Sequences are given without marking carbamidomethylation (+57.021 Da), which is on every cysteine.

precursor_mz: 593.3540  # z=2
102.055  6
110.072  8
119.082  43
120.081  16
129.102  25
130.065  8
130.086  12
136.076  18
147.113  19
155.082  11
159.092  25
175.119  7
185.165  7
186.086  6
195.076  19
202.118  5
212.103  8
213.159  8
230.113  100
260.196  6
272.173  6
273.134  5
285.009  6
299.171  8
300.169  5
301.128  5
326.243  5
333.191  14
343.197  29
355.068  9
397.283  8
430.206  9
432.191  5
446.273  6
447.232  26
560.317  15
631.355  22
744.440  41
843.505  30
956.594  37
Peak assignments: y(1) +K at 147.113, y(2) +W at 333.191, y(3) +N at 447.232, y(4) +I at 560.317, y(5) +A at 631.355, y(6) +L at 744.440, y(7) +V at 843.505, y(8) +L at 956.594, b(2) +TQ at 230.113, b(3) +L at 343.197, y(1)-H2O at 129.102, y(1)-NH3 at 130.086, y(3)-NH3 at 430.206, b(2)-H2O at 212.103, a(2) at 202.118, LV-CO internal at 185.165, LV internal at 213.159, NW-CO internal at 273.134, AIN internal at 299.171, NW internal at 301.128, LVL internal at 326.243, LVLA internal at 397.283, imm. W at 159.092
ID: TQLVLAINWK, 99%
Modified residues: none
Monoisotopic mass: 1184.6917 Da
Error: +1.4 ppm
Matched intensity: 72%
Bonds covered: 8 of 9
Protein match: Unconventional myosin-VIIb (Myo7b, Q99MZ6)
Position in protein: 1422-1431
Residues whose order the peaks leave open: T1-Q2

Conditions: Organism: Mus musculus. Enzyme used for proteolysis: trypsin.